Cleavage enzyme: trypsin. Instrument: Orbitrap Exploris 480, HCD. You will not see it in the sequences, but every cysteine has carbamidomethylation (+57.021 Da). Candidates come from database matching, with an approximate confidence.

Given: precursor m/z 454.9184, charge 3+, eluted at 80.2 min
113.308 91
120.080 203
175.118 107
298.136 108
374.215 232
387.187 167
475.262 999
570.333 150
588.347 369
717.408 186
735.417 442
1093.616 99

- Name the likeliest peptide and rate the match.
  LDSALQFLTAQR (prob. 99%)

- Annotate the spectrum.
  120.080: Imm-F, 175.118: y1, 298.136: b3-H2O, 374.215: y3, 387.187: b4, 475.262: y4, 570.333: y5-H2O, 588.347: y5, 717.408: y6-H2O, 735.417: y6